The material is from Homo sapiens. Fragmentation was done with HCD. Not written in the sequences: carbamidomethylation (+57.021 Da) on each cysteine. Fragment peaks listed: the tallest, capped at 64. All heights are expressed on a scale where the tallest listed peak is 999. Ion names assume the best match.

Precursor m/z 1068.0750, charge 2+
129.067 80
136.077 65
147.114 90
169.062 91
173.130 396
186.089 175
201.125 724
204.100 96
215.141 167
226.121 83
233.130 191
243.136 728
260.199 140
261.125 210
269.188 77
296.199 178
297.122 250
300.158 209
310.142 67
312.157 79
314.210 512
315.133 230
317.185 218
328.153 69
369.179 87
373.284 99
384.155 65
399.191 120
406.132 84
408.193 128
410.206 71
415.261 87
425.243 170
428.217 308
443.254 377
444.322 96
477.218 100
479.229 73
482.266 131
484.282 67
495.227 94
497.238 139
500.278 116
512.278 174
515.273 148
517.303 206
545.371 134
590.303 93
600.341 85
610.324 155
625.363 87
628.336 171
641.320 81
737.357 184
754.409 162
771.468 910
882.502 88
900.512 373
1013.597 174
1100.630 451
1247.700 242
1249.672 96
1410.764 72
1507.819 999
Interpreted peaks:
mz,ion
147.114,y1
260.199,y2
373.284,y3
444.322,y4
545.371,y5
771.468,y7
900.512,y8
1013.597,y9
1100.630,y10
1247.700,y11
1410.764,y12
1507.819,y13
754.409,y13(2+)
201.125,b2
314.210,b3
443.254,b4
500.278,b5
628.336,b6
882.502,y8-H2O
296.199,b3-H2O
425.243,b4-H2O
482.266,b5-H2O
610.324,b6-H2O
173.130,a2
415.261,a4
600.341,a6
186.089,int GQ
215.141,int LE-CO
226.121,int QP
233.130,int PY-CO
243.136,int LE
261.125,int PY
297.122,int EGQ-H2O
300.158,int LEG
310.142,int PET-H2O
315.133,int EGQ
328.153,int PET
399.191,int PETA
408.193,int PYF
428.217,int LEGQ
495.227,int PYFS
512.278,int PETAI
625.363,int PETAII
737.357,int PYFSIE
136.077,Imm-Y
Best match: SILEGQPYFSIEPETAIIK
Reliability: firm, 99%
Also possible: none close
Molecular formula: C99H155N21O31 | Precursor error: +7.3 ppm | Protein: Cadherin-8 (CDH8, P55286) | Location: 208-226 | Protein's organism: Homo sapiens | Neutral mass: 2134.135 Da | Order not fixed by the main ion series: S1-I2, P13-E14